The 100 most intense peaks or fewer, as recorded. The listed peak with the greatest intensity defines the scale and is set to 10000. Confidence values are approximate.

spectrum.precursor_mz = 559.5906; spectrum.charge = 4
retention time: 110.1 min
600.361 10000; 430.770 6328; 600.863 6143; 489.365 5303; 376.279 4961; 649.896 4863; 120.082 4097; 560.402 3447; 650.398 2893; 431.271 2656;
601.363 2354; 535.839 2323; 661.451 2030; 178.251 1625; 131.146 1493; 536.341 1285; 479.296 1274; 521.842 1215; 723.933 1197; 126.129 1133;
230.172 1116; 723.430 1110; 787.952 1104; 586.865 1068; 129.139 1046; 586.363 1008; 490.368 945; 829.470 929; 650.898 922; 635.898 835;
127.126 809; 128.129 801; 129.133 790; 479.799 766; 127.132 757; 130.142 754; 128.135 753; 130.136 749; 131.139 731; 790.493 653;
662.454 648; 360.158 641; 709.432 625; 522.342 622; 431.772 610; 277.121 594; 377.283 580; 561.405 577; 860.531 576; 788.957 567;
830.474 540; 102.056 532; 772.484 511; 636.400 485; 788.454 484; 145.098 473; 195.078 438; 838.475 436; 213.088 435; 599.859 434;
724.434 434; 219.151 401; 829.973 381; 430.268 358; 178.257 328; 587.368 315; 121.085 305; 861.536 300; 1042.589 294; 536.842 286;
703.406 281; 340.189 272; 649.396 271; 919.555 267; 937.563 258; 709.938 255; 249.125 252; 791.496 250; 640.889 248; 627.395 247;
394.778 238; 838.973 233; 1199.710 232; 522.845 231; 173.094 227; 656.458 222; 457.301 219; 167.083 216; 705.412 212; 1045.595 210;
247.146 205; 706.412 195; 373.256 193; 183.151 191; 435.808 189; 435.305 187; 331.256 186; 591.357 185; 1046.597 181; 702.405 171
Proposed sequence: (+229.16)-TGK(+229.16)DPIEVFETALK(+229.16) 99%
Elemental formula: C94[13C]12H174N19[15N]3O29
Monoisotopic mass: 2234.3131 Da
Precursor mass error: +9.0 ppm
Explained intensity: 83%
Cleavages seen: 11 of 13
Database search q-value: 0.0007
Precursor neutral mass: 2234.333 Da
Stretches of unproven order: T1-K3
Peak assignments: 102.056 [E immonium], 120.082 [F immonium], 121.085 [F immonium isotope], 126.129 [reporter ion], 127.126 [reporter ion], 127.132 [reporter ion], 128.129 [reporter ion], 128.135 [reporter ion], 129.133 [reporter ion], 129.139 [reporter ion], 130.136 [reporter ion], 130.142 [reporter ion], 131.139 [reporter ion], 131.146 [reporter ion], 145.098 [int(TA-CO)], 173.094 [int(TA)], 213.088 [int(DP)], 219.151 [int(VF-CO)], 230.172 [intact tag], 247.146 [int(VF)], 249.125 [int(FE-CO)], 277.121 [int(FE)], 340.189 [int(PIE)], 373.256 [b3++], 376.279 [y1], 377.283 [y1 isotope], 430.770 [b4++], 431.271 [b4++ isotope], 431.772 [b4++ 2nd isotope], 479.296 [b5++], 479.799 [b5++ isotope], 489.365 [y2], 490.368 [y2 isotope], 535.839 [b6++], 536.341 [b6++ isotope], 536.842 [b6++ 2nd isotope], 591.357 [b7-H2O++], 600.361 [b7++], 600.863 [b7++ isotope], 601.363 [b7++ 2nd isotope], 640.889 [b8-H2O++], 649.896 [b8++], 650.398 [b8++ isotope], 650.898 [b8++ 2nd isotope], 661.451 [y4], 662.454 [y4 isotope], 723.430 [b9++], 723.933 [b9++ isotope], 724.434 [b9++ 2nd isotope], 772.484 [y5-H2O], 787.952 [b10++], 788.454 [b10++ isotope], 788.957 [b10++ 2nd isotope], 790.493 [y5], 791.496 [y5 isotope], 829.470 [b11-H2O++], 829.973 [b11-H2O++ isotope], 830.474 [b11-H2O++ 2nd isotope], 838.475 [b11++], 838.973 [b11++ isotope], 860.531 [b4], 861.536 [b4 isotope], 919.555 [y6-H2O], 937.563 [y6], 1199.710 [b7]

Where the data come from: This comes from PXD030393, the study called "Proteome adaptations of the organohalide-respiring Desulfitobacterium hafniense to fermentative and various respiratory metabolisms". This one is from Desulfitobacterium hafniense DCB-2. Sample conditions: strain: DCB-2; material: cells; extract: OFF-Gel peptide fraction; fraction: 03. The proteins were cleaved with trypsin. Run on Orbitrap Fusion Lumos, fragmented with HCD.